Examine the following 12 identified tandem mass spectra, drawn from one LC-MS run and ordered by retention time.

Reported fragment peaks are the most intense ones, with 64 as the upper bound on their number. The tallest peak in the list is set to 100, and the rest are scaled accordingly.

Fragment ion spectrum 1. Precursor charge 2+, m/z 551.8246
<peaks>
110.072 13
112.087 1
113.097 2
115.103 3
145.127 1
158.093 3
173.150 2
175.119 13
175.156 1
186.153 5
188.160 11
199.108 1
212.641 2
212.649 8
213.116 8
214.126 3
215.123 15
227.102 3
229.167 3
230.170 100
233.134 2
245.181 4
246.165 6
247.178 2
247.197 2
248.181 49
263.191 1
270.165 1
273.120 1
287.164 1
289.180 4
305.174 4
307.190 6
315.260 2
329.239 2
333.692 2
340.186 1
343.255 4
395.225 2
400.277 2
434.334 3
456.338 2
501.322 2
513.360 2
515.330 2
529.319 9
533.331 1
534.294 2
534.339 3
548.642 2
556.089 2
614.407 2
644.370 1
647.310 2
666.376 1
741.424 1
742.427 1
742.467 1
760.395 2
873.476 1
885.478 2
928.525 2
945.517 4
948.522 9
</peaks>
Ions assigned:
175.119 → y1 +R
647.310 → y6
760.395 → y7 +I
343.255 → b1 +[+229.1629]-L
456.338 → b2 +I
513.360 → b3 +G
614.407 → b4 +T
742.467 → b5 +Q
928.525 → b7 +AD
158.093 → y1-NH3
273.120 → y2-NH3
315.260 → a1
112.087 → immonium R-NH3
230.170 → cleaved tag
Ranking:
1. [+229.1629]-LIGTQADR: fairly confident
Apparently also in the isolation window: [+229.1629]-VAEHTGSPEILGGR/3 at m/z 551.30, with b2 400.277, y5 515.330, b3 529.319, y6 644.370, b4 666.376, y7 741.424, y9 885.478

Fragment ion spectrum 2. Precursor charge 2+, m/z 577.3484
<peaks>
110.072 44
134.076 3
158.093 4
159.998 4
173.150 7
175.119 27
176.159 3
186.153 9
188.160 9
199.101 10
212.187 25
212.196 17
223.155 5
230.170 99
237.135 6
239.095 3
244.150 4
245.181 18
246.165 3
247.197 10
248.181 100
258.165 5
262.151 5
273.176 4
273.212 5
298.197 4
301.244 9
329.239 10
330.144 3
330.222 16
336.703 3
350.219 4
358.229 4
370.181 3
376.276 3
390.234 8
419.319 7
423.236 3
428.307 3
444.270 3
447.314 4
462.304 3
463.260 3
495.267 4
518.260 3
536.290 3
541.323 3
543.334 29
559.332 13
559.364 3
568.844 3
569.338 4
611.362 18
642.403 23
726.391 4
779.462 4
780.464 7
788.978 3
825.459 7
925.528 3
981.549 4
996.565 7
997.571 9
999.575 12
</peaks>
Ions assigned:
175.119 → y1 +R
262.151 → y2 +S
611.362 → y5 +VHI
726.391 → y6 +D
825.459 → y7 +V
329.239 → b1 +[+229.1629]-V
428.307 → b2 +V
543.334 → b3 +D
642.403 → b4 +V
779.462 → b5 +H
390.234 → b5++
158.093 → y1-NH3
495.267 → y4-NH3
301.244 → a1
350.219 → internal VHI
110.072 → immonium H
230.170 → cleaved tag
Ranking:
1. [+229.1629]-VVDVHISR: confident

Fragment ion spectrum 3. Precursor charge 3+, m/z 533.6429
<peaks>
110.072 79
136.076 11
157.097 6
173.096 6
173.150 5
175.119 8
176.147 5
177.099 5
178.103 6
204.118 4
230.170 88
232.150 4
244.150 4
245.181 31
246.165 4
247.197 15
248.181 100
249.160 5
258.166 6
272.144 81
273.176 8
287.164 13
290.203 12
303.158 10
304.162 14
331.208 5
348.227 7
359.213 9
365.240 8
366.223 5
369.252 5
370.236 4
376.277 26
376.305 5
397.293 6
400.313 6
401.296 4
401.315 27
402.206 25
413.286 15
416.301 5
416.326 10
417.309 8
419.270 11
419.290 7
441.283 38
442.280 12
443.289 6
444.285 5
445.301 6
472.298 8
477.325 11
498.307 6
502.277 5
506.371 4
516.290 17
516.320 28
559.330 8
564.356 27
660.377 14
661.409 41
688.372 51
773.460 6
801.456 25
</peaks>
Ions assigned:
376.277 → y1 +K[+229.1629]
477.325 → y2 +T
564.356 → y3 +S
661.409 → y4 +P
331.208 → y4++
359.213 → b1 +[+229.1629]-E
472.298 → b2 +I
559.330 → b3 +S
688.372 → b4 +E
801.456 → b5 +L
660.377 → a4
773.460 → a5
110.072 → immonium H
230.170 → cleaved tag
Ranking:
1. [+229.1629]-EISELHPSTK[+229.1629]: confident

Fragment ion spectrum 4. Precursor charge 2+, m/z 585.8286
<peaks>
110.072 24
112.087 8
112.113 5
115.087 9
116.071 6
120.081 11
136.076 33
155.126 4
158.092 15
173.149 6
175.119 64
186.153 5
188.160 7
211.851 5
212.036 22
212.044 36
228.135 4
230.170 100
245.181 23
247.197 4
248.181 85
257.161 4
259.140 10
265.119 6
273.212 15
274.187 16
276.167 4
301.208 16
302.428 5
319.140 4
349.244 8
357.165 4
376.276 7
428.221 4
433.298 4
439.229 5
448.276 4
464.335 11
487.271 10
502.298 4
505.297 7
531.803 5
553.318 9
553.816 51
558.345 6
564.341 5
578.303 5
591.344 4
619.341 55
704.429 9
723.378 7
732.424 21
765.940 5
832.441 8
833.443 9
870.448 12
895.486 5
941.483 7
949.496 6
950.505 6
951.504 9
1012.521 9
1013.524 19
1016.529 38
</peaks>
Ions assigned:
175.119 → y1 +R
276.167 → y2 +T
439.229 → y3 +Y
723.378 → y6 +GNI
870.448 → y7 +F
301.208 → b1 +[+229.1629]-A
448.276 → b2 +F
505.297 → b3 +G
619.341 → b4 +N
732.424 → b5 +I
895.486 → b6 +Y
158.092 → y1-NH3
259.140 → y2-NH3
273.212 → a1
591.344 → a4
704.429 → a5
319.140 → internal FGN
112.087 → immonium R-NH3
120.081 → immonium F
136.076 → immonium Y
230.170 → cleaved tag
Ranking:
1. [+229.1629]-AFGNIYTR: confident

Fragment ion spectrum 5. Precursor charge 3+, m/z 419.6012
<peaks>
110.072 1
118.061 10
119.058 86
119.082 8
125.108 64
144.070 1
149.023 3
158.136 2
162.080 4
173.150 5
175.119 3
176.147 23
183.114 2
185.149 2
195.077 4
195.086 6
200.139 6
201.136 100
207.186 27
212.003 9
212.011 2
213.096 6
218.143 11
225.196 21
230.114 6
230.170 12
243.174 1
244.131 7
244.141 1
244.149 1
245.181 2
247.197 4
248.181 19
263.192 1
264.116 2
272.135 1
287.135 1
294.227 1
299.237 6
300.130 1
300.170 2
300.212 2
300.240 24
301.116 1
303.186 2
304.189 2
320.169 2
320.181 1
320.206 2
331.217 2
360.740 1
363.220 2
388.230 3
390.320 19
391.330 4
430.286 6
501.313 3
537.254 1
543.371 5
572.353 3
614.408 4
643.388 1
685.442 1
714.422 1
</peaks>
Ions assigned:
175.119 → y1 +R
388.230 → y3 +VN
501.313 → y4 +L
572.353 → y5 +A
643.388 → y6 +A
714.422 → y7 +A
331.217 → b1 +[+229.1629]-T
430.286 → b2 +V
543.371 → b3 +I
614.408 → b4 +A
685.442 → b5 +A
272.135 → y2-NH3
230.170 → cleaved tag
Ranking:
1. [+229.1629]-TVIAAALVNR: fairly confident

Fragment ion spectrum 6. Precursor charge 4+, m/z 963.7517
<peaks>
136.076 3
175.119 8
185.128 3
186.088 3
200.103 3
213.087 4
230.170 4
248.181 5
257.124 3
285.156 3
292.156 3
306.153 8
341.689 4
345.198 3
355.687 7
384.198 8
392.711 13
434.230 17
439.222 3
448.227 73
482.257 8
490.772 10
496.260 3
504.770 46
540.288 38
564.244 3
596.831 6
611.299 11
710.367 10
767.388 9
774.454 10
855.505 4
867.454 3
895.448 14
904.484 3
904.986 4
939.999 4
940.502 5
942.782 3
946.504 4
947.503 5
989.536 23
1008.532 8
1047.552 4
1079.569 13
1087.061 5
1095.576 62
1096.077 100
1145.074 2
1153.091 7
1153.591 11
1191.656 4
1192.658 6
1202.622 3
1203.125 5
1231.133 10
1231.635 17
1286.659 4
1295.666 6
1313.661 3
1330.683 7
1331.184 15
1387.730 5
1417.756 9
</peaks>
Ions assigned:
175.119 → y1 +R
855.505 → y8
1191.656 → y11 +AHQ
1417.756 → y13 +PE
904.484 → y16++ +YAR
939.999 → y17++ +A
989.536 → y18++ +V
1095.576 → y20++ +PD
1153.091 → y21++ +D
1202.622 → y22++ +V
1231.133 → y23++ +G
1330.683 → y25++ +AQ
345.198 → b1 +[+229.1629]-D
482.257 → b2 +H
611.299 → b3 +E
306.153 → b3++
710.367 → b4 +V
355.687 → b4++
767.388 → b5 +G
384.198 → b5++
895.448 → b6 +Q
448.227 → b6++
1008.532 → b7 +L
504.770 → b7++
1079.569 → b8 +A
540.288 → b8++
1192.658 → b9 +I
596.831 → b9++
1331.184 → b23++
1087.061 → y20-NH3++
1286.659 → y24-NH3++
439.222 → b6-H2O++
496.260 → b7-NH3++
867.454 → a6
185.128 → internal LA
186.088 → internal GQ
200.103 → internal AQ
213.087 → internal DP
257.124 → internal AQG
285.156 → internal VGQ
136.076 → immonium Y
230.170 → cleaved tag
904.986 → y16++ isotope
940.502 → y17++ isotope
1096.077 → y20++ isotope
1153.591 → y21++ isotope
1203.125 → y22++ isotope
1231.635 → y23++ isotope
Ranking:
1. [+229.1629]-DHEVGQLAIAQGVDPDVAYARPEAHQLTQALGPR: confident

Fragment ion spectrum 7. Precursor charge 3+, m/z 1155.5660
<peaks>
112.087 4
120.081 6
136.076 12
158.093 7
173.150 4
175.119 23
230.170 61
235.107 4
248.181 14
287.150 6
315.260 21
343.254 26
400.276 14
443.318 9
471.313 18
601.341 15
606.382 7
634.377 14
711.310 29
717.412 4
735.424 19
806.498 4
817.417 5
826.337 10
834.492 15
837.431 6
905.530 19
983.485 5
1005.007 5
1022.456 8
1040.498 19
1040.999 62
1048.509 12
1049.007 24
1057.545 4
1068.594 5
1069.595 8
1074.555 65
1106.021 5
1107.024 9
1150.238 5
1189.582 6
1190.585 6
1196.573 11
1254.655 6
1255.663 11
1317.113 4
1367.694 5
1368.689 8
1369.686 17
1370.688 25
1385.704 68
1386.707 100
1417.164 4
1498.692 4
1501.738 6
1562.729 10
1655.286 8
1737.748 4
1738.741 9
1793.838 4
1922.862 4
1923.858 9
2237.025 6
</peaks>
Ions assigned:
175.119 → y1 +R
601.341 → y5
817.417 → y7 +SE
1074.555 → y10 +GSI
1189.582 → y11 +D
1385.704 → y13 +PV
1048.509 → y18++
1106.021 → y19++ +D
343.254 → b1 +[+229.1629]-L
400.276 → b2 +G
471.313 → b3 +A
634.377 → b4 +Y
735.424 → b5 +T
834.492 → b6 +V
905.530 → b7 +A
1068.594 → b8 +Y
1254.655 → b10 +AD
1369.686 → b11 +D
1040.498 → b16++
158.093 → y1-NH3
1367.694 → y13-H2O
1368.689 → y13-NH3
717.412 → b5-H2O
315.260 → a1
443.318 → a3
606.382 → a4
806.498 → a6
235.107 → internal AY
112.087 → immonium R-NH3
120.081 → immonium F
136.076 → immonium Y
230.170 → cleaved tag
1049.007 → y18++ isotope
1190.585 → y11 isotope
1370.688 → b11 isotope
1386.707 → y13 isotope
Ranking:
1. [+229.1629]-LGAYTVAYADDFRYEDPVDGSISEQQGIR: confident

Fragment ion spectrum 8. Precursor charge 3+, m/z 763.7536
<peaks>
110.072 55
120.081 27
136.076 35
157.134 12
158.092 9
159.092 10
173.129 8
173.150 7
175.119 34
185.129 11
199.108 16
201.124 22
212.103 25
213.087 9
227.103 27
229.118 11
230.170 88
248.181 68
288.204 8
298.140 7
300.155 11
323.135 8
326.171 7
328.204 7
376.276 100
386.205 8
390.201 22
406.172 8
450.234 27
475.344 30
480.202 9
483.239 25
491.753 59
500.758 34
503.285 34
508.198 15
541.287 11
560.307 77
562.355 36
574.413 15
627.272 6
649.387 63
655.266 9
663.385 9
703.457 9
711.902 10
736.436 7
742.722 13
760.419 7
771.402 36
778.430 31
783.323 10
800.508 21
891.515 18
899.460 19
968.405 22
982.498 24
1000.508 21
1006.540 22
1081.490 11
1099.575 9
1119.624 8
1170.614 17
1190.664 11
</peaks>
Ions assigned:
376.276 → y1 +K[+229.1629]
562.355 → y2 +W
649.387 → y3 +S
778.430 → y4 +E
891.515 → y5 +L
1006.540 → y6 +D
1119.624 → y7 +I
1190.664 → y8 +A
390.201 → b1 +[+229.1629]-C[+57.0215]
503.285 → b2 +L
560.307 → b3 +G
771.402 → b5 +PN
899.460 → b6 +Q
1000.508 → b7 +T
1099.575 → b8 +V
1170.614 → b9 +A
760.419 → y4-H2O
982.498 → b7-H2O
300.155 → internal AID
159.092 → immonium W
230.170 → cleaved tag
Ranking:
1. [+229.1629]-C[+57.0215]LGPNQTVAIDLESWK[+229.1629]: confident

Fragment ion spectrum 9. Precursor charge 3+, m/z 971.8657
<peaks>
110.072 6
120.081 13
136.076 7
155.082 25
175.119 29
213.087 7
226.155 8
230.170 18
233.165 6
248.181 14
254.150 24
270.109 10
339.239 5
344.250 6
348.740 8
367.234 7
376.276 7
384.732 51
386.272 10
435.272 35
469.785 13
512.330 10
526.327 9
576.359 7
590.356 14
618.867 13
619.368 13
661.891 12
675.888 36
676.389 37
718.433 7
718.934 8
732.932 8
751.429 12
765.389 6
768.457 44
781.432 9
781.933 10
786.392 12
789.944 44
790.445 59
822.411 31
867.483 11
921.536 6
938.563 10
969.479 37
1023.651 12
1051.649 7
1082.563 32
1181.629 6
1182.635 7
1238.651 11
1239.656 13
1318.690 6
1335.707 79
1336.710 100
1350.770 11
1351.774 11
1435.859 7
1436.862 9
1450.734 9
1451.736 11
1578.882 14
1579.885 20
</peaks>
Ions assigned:
175.119 → y1 +R
435.272 → y3 +FI
765.389 → y6 +SQD
822.411 → y7 +G
969.479 → y8 +F
1082.563 → y9 +L
1181.629 → y10 +V
1238.651 → y11 +G
1335.707 → y12 +P
1450.734 → y13 +D
386.272 → b1 +[+229.1629]-R
768.457 → b5
384.732 → b5++
938.563 → b7 +IG
469.785 → b7++
1051.649 → b8 +L
526.327 → b8++
590.356 → b9++ +Q
618.867 → b10++ +G
1350.770 → b11 +N
675.888 → b11++
1578.882 → b13 +ID
789.944 → b13++
1318.690 → y12-NH3
751.429 → b5-NH3
921.536 → b7-NH3
781.432 → b13-NH3++
1023.651 → a8
155.082 → internal GP
213.087 → internal PD
254.150 → internal PGV
270.109 → internal GPD
367.234 → internal PGVL
120.081 → immonium F
230.170 → cleaved tag
619.368 → b10++ isotope
676.389 → b11++ isotope
781.933 → b13-NH3++ isotope
790.445 → b13++ isotope
1182.635 → y10 isotope
1239.656 → y11 isotope
1336.710 → y12 isotope
1351.774 → b11 isotope
1451.736 → y13 isotope
1579.885 → b13 isotope
Ranking:
1. [+229.1629]-RLGPDIGLQGNIDPGVLFGSQDFIR: confident

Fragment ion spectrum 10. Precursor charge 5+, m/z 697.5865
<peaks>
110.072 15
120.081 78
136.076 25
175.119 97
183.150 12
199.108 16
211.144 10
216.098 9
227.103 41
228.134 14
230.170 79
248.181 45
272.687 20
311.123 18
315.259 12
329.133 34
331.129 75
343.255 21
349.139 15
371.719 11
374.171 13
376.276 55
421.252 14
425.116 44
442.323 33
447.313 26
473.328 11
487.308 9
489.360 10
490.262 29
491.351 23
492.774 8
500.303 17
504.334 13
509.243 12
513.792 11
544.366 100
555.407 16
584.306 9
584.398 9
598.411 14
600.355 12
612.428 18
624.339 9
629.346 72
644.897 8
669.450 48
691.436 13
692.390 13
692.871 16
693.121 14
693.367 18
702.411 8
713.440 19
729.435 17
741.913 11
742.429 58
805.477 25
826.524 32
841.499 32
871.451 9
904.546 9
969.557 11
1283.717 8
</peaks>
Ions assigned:
376.276 → y1 +K[+229.1629]
447.313 → y2 +A
544.366 → y3 +P
272.687 → y3++
691.436 → y4 +F
805.477 → y5 +N
904.546 → y6 +V
500.303 → b3 +[+229.1629]-AAQ
629.346 → b4 +E
742.429 → b5 +L
841.499 → b6 +V
969.557 → b7 +Q
1283.717 → b11
216.098 → internal GSA
374.171 → internal PEF
584.306 → internal PEFPL
120.081 → immonium F
230.170 → cleaved tag
Ranking:
1. [+229.1629]-AAQELVQGSAVQAEAVPEFPLSQVNFPAK[+229.1629]: fairly confident

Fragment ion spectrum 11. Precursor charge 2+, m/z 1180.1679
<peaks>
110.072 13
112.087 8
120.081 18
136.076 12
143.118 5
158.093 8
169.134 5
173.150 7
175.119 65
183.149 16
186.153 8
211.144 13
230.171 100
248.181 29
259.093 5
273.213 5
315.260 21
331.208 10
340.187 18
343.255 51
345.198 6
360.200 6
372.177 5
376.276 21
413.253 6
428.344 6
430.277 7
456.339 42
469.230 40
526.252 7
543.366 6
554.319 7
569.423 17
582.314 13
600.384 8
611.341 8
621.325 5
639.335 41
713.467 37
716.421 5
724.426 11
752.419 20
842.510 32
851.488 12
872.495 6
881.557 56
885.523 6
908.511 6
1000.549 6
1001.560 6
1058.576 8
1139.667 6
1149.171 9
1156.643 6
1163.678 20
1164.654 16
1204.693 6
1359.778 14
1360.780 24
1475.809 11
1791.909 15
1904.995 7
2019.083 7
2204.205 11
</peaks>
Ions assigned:
175.119 → y1 +R
360.200 → y3 +AN
872.495 → y8
1359.778 → y13
343.255 → b1 +[+229.1629]-L
456.339 → b2 +L
569.423 → b3 +I
885.523 → b6 +SND
1000.549 → b7 +D
1156.643 → b9 +GV
158.093 → y1-NH3
315.260 → a1
428.344 → a2
112.087 → immonium R-NH3
120.081 → immonium F
230.171 → cleaved tag
1001.560 → b7 isotope
Ranking:
1. [+229.1629]-LLISNDDGVFALGIQTLANR: fairly confident

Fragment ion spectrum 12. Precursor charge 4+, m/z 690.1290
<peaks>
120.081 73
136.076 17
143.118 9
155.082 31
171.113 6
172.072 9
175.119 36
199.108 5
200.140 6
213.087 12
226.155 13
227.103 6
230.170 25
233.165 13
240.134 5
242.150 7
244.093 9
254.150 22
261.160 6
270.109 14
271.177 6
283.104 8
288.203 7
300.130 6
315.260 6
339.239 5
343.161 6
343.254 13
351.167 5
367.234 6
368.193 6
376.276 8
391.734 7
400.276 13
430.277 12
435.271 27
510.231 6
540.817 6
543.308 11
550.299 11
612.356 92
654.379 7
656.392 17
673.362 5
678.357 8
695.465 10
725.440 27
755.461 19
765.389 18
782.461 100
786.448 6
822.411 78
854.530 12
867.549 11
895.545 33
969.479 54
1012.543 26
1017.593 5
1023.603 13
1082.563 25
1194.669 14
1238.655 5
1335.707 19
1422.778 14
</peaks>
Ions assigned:
175.119 → y1 +R
288.203 → y2 +I
435.271 → y3 +F
550.299 → y4 +D
678.357 → y5 +Q
765.389 → y6 +S
822.411 → y7 +G
969.479 → y8 +F
1082.563 → y9 +L
1238.655 → y11 +GV
1335.707 → y12 +P
343.254 → b1 +[+229.1629]-L
400.276 → b2 +G
612.356 → b4 +PD
725.440 → b5 +I
782.461 → b6 +G
895.545 → b7 +L
1023.603 → b8 +Q
1194.669 → b10 +GN
1422.778 → b12 +ID
271.177 → y2-NH3
315.260 → a1
867.549 → a7
143.118 → internal IG-CO
155.082 → internal GP
171.113 → internal IG
172.072 → internal GN
213.087 → internal PD
233.165 → internal LF-CO
242.150 → internal LQ
244.093 → internal QD
254.150 → internal PGV
261.160 → internal LF
270.109 → internal GPD
300.130 → internal QGN
343.161 → internal NID
367.234 → internal PGVL
120.081 → immonium F
230.170 → cleaved tag
Ranking:
1. [+229.1629]-LGPDIGLQGNIDPGVLFGSQDFIR: confident
Apparently also in the isolation window: [+229.1629]-ANAGLVVYLFENEVPEIQDGVVR/4 at m/z 690.88, with y4 430.277, b4 543.308, b5 656.392, y6 673.362, b6 755.461, y7 786.448, b7 854.530, y9 1012.543, b8 1017.593

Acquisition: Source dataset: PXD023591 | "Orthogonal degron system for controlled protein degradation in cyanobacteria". The specimen is from Synechococcus elongatus PCC 7942 = FACHB-805. The study installs and optimizes an orthogonal degron system for inducible, controlled protein degradation in the cyanobacterium Synechococcus elongatus PCC 7942. Proteome-wide effects were assessed by TMT-labelled quantitative proteomics comparing uninduced cultures with cultures induced for 2 h and 4 h, three replicates each, all multiplexed in one run. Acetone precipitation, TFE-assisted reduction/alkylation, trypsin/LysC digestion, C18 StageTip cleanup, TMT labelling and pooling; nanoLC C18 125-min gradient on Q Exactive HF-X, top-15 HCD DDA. Experimental condition: strain: PCC 7942; method: TMT labelling, nanoLC-MS/MS Q Exactive HF-X, HCD DDA; mixed conditions: uninduced, 2 h induced, 4 h induced degron system (3 replicates each). Proteins were proteolysed with trypsin.